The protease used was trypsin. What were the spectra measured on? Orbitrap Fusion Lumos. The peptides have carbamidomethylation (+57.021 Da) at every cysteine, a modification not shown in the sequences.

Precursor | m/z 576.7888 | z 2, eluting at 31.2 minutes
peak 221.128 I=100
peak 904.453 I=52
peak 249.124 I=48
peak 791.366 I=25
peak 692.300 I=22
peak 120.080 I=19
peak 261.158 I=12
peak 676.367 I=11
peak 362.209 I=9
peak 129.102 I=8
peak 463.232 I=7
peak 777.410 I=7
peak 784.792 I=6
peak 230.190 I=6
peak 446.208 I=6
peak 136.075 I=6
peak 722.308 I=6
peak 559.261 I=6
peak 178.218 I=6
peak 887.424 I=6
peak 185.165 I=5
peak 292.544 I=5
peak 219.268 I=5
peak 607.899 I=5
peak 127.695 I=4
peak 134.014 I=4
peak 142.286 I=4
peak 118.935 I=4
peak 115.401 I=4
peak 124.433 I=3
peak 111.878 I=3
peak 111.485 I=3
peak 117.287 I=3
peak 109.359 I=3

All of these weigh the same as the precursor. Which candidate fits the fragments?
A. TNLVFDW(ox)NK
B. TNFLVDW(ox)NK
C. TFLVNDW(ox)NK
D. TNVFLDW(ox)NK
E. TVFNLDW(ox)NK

The answer is C. b and y ion matches: 2 for A, 2 for B, 7 for C, 2 for D and 2 for E.

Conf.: highly likely, 90%
Fragment matches:
  221.13 a2
  904.45 y7
  249.12 b2
  791.37 y6
  692.30 y5
  120.08 imm(F)
  261.16 y2
  362.21 b3
  129.10 y1-H2O
  463.23 y3
  446.21 y3-NH3
  887.42 y7-NH3